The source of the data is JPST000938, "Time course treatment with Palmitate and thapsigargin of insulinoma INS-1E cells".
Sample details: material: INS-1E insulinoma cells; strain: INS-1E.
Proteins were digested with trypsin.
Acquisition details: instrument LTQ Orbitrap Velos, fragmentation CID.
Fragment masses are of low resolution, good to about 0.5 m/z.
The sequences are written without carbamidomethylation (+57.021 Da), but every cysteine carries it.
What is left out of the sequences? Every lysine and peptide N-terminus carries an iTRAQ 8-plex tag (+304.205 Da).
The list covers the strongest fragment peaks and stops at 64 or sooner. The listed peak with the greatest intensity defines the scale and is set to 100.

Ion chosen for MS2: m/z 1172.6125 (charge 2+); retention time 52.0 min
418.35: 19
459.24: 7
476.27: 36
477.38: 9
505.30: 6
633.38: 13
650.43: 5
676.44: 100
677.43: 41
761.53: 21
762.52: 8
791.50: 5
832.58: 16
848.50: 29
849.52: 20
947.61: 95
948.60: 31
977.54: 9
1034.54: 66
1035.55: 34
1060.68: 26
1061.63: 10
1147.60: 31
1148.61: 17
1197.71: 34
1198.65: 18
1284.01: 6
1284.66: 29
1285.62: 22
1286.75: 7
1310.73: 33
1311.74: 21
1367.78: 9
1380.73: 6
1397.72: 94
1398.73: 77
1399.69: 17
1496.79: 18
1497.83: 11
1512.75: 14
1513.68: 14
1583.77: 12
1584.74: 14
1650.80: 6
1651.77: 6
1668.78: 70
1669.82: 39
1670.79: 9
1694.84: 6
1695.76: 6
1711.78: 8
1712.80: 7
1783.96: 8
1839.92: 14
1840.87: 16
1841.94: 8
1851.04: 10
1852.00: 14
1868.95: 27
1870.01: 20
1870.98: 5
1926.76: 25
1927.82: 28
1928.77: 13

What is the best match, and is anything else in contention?
LSGAQADLHIGEGDSIPFGR
Assignment confidence: 0.99
Runners-up: nothing close

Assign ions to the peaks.
676.44 y6; 947.61 b7; 1397.72 y13; 1398.73 y13 M+1; 1668.78 b14; 1034.54 y10; 677.43 y6 M+1; 1669.82 b14 M+1; 476.27 y4; 1035.55 y10 M+1; 1197.71 b9; 1310.73 b10; 948.60 b7 M+1; 1147.60 y11; 1284.66 y12; 848.50 y8; 1868.95 b16; 1060.68 b8; 1285.62 y12 M+1; 1311.74 b10 M+1; 761.53 b5; 1870.01 b16 M+1; 849.52 y8 M+1; 418.35 b1; 1496.79 b12; 1198.65 b9 M+1; 1148.61 y11 M+1; 1840.87 y18 M+1; 832.58 b6; 1584.74 y15 M+1; 1839.92 y18; 1852.00 b16-NH3; 1512.75 y14; 1513.68 y14 M+1; 633.38 b4; 1583.77 y15; 1497.83 b12 M+1; 1061.63 b8 M+1; 1851.04 b16-H2O; 1367.78 b11; 977.54 y9; 762.52 b5 M+1; 1711.78 y16; 1712.80 y16 M+1; 459.24 y4-NH3; 505.30 b2; 1694.84 y16-NH3; 1380.73 y13-NH3; 1695.76 y16-NH3 M+1; 1650.80 b14-H2O; 791.50 y7